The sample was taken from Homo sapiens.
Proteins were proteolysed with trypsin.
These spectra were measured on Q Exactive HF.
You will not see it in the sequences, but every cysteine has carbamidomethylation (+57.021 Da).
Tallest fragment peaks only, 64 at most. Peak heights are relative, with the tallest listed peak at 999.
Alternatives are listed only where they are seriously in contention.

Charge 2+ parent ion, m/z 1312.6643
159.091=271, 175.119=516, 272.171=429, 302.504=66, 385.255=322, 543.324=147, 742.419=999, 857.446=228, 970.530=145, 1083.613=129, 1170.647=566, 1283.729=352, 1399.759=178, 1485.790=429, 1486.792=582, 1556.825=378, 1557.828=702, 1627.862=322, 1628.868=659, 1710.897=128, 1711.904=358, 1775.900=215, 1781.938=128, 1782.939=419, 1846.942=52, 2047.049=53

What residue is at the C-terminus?
Arginine, R.

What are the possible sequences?
AGTWYSLAM(ox)AASDISLLDAQSAPLR
Confidence in the match: very high, 98%
Not ruled out: none

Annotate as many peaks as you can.
175.119 is y1; 385.255 is y3; 543.324 is y5; 742.419 is y7; 857.446 is y8; 970.530 is y9; 1083.613 is y10; 1170.647 is y11; 1283.729 is y12; 1485.790 is y14; 1556.825 is y15; 1627.862 is y16; 1710.897 is y17-CH4SO; 1781.938 is y18-CH4SO; 159.091 is W immonium; 1486.792 is y14 isotope; 1557.828 is y15 isotope

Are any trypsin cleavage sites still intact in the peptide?
None were missed.

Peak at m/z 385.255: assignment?
The signal at m/z 385.255 is annotated y3: the last 3 residues (PLR), charge 1+.

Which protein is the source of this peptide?
Beta-lactoglobulin (LGB, P02754, Bos taurus), residues 32 to 56.

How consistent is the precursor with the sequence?
Taking 1312.6549 as the calculated m/z, the error equals +7.2 ppm.